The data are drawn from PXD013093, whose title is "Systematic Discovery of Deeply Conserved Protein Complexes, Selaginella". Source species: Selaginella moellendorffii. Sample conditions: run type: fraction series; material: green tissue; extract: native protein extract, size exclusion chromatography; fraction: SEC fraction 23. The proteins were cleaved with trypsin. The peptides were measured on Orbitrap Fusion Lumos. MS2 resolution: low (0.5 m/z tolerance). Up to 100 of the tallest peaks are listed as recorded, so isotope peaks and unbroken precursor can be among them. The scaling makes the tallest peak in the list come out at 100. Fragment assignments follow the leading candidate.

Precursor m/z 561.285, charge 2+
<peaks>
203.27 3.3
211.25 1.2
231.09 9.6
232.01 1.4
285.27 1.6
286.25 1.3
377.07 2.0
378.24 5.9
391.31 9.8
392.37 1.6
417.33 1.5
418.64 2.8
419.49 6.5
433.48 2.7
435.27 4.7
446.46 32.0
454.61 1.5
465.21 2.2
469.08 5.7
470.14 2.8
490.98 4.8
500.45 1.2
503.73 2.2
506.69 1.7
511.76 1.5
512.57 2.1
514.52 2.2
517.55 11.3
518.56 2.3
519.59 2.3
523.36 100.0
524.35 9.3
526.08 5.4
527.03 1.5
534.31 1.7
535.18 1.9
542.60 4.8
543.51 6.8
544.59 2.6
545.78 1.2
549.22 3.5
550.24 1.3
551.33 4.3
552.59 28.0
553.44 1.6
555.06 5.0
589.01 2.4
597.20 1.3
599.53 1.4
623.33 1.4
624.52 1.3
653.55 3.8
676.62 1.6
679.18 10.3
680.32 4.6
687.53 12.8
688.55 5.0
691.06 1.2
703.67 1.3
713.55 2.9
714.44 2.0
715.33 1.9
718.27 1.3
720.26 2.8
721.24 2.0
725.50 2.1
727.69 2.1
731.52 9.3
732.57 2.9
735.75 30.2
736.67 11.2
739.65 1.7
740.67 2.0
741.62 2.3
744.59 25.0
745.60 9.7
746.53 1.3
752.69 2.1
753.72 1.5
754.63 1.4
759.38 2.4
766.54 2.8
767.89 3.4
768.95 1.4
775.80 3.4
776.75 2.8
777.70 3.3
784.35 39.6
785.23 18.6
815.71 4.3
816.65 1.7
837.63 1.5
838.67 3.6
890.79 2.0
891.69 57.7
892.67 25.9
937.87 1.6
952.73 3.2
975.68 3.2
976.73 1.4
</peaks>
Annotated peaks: 203.27 [a2], 231.09 [b2], 378.24 [b3], 391.31 [y3], 392.37 [y3 isotope], 435.27 [b4], 446.46 [y8++], 552.59 [precursor-H2O++], 687.53 [y6], 688.55 [y6 isotope], 713.55 [b7-H2O], 731.52 [b7], 732.57 [b7 isotope], 744.59 [y7], 745.60 [y7 isotope], 891.69 [y8], 892.67 [y8 isotope], 975.68 [b9], 976.73 [b9 isotope]
Ranking:
- TEFGPAQPFK (prob. 0.99)
Intensity explained: 38%; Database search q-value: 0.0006; Observed mass: 1120.555 Da; Order not fixed by the main ion series: T1-E2, P5-Q7, P8-F9